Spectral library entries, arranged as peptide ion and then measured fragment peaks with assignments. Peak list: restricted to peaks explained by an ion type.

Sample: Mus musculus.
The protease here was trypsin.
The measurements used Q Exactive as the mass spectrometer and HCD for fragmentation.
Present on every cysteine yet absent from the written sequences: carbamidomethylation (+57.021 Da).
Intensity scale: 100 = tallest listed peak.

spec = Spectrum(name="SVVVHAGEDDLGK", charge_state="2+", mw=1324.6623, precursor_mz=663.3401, peak_list=[(110.071,49,"immonium H"),(129.102,40,"y1-H2O"),(147.113,25,"y1"),(187.107,79,"b2"),(204.134,32,"y2"),(286.176,83,"b3"),(317.218,30,"y3"),(471.215,31,"y9++"),(520.757,38,"y10++"),(733.330,32,"y7"),(804.374,77,"y8"),(941.424,100,"y9")])
Match probability: 99%

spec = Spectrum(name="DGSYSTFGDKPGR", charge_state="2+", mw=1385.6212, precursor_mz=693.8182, peak_list=[(120.081,7,"immonium F"),(136.076,100,"immonium Y"),(173.056,15,"b2"),(175.119,5,"y1"),(223.109,7,"SY-CO internal"),(232.093,6,"a3"),(242.077,15,"b3-H2O"),(251.102,4,"SY internal"),(260.087,41,"b3"),(329.193,53,"y3"),(395.158,5,"GSYS internal"),(405.139,14,"b4-H2O"),(439.230,12,"y8++"),(457.288,59,"y4"),(473.741,4,"y9-H2O++"),(482.747,18,"y9++"),(510.181,3,"b5"),(564.275,29,"y10++"),(572.318,5,"y5"),(607.795,6,"y11++"),(629.337,45,"y6"),(636.299,22,"y12++"),(684.809,19,"precursor-H2O++"),(776.404,42,"y7"),(877.456,39,"y8"),(964.484,52,"y9"),(1127.543,4,"y10")])
Match probability: 99%